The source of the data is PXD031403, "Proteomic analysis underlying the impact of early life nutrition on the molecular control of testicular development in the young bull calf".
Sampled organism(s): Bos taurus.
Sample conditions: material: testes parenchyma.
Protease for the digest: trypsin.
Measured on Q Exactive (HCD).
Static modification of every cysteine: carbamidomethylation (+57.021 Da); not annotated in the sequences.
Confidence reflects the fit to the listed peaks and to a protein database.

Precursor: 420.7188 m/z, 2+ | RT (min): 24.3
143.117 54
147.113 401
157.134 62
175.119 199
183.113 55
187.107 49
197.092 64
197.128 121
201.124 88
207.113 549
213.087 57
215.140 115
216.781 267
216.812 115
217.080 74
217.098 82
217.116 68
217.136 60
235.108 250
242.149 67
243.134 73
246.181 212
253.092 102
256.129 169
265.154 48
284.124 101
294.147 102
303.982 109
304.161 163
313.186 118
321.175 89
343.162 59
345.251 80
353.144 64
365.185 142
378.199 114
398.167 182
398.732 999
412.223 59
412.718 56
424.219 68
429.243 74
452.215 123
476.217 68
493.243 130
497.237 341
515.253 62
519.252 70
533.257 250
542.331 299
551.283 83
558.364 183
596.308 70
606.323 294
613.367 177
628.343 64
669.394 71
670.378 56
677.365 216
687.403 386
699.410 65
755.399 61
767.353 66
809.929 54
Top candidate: YALQAM[+15.9949]K [0.99]
Molecular formula: C37H61N9O11S; Theoretical neutral mass: 839.4211 Da; Share of listed intensity explained: 32%; Cleavages seen: 6 of 6; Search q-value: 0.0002; Protein match: Mitochondrial import inner membrane translocase subunit TIM14 (DNAJC19, Q3ZBN8); Position in protein: 21-27; Organism: Bos taurus; Measured neutral mass: 839.423 Da; Residues the ladder does not order: none
Fragment assignments: {"147.113": "y1", "207.113": "a2", "217.098": "b2-H2O", "235.108": "b2", "294.147": "y2", "313.186": "int. ALQ", "365.185": "y3", "429.243": "y4-CH4SO", "476.217": "y4-NH3", "493.243": "y4", "542.331": "y5-CH4SO", "606.323": "y5", "613.367": "y6-CH4SO", "677.365": "y6"}